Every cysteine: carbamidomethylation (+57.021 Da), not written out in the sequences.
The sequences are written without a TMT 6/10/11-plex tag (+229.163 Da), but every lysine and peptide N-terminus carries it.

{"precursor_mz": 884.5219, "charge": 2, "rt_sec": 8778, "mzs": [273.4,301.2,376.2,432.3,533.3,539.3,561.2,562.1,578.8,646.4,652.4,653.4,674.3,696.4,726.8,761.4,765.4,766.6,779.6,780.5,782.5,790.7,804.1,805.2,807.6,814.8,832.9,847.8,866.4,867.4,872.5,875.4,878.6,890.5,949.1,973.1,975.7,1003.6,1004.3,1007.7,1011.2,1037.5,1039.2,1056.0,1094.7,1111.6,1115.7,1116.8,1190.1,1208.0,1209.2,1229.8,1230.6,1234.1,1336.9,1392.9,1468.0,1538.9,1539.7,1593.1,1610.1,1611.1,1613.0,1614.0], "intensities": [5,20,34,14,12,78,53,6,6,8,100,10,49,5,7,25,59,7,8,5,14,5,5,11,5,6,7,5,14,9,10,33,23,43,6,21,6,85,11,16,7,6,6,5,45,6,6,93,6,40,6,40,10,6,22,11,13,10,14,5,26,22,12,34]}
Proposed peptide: AMELSELILYK - 99%
Modified residues: only the fixed ones
Precursor error: +2.0 ppm
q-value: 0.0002
Order not fixed by the main ion series: none
Ion assignments:
* 376.2 = y1
* 539.3 = y2
* 652.4 = y3
* 765.4 = y4
* 878.6 = y5
* 1007.7 = y6
* 1094.7 = y7
* 1208.0 = y8
* 1336.9 = y9
* 1468.0 = y10
* 301.2 = b1
* 432.3 = b2
* 561.2 = b3
* 674.3 = b4
* 761.4 = b5
* 890.5 = b6
* 1003.6 = b7
* 1116.8 = b8
* 1229.8 = b9
* 1392.9 = b10
* 872.5 = b6-H2O
* 273.4 = a1
* 533.3 = a3
* 646.4 = a4
* 975.7 = a7
* 875.4 = prec-H2O^2
* 562.1 = b3 isotope
* 653.4 = y3 isotope
* 1230.6 = b9 isotope

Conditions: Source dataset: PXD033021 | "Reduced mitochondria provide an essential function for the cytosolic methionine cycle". The biological material was derived from Paratrimastix pyriformis. The proteins underwent trypsin digestion. Instrument: Orbitrap Fusion, CID. MS2 resolution: low (0.5 m/z tolerance).